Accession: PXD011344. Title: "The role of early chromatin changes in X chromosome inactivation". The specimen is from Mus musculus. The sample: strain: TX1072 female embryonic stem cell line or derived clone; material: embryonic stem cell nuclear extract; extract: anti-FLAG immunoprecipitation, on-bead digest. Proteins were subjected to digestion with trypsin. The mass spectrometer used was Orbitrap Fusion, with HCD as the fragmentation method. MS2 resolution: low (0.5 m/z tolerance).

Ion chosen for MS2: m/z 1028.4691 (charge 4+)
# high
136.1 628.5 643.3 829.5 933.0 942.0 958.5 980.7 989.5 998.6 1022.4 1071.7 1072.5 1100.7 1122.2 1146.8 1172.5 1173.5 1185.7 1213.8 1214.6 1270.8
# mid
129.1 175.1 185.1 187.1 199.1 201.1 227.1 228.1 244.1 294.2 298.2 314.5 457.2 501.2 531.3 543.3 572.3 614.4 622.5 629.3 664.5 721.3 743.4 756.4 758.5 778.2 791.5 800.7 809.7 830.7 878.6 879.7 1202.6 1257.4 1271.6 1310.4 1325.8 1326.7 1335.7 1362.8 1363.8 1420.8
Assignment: DQGSRHDSEQDNSD(-18.01)NNTIFVQGLGENVTIESVADYFK (confidence 20%); DQGSRHD(-18.01)SEQDNSDNNTIFVQGLGENVTIESVADYFK (confidence 15%); DQGSRHDSEQDNS(-18.01)DNNTIFVQGLGENVTIESVADYFK (confidence 15%); DQGS(-18.01)RHDSEQDNSDNNTIFVQGLGENVTIESVADYFK (confidence 10%)
The fragments leave the site open.
Precursor neutral mass: 4109.847 Da
What each peak is for the first candidate:
129.1	y1-H2O
136.1	immonium Y
227.1	b2-NH3
244.1	b2
294.2	y2
457.2	y3
572.3	y4
628.5	b11²⁺
643.3	y5
829.5	y7
942.0	b17²⁺
958.5	y8
980.7	b27³⁺
989.5	b18-H2O²⁺
998.6	b18²⁺
1071.7	y9 or b19²⁺
1172.5	y10
1173.5	y10 M+1
1185.7	b21²⁺
1213.8	b22²⁺ or y22-H2O²⁺
1270.8	b23²⁺
1271.6	y11
1362.8	y25-H2O²⁺
1363.8	b25²⁺
1420.8	b26²⁺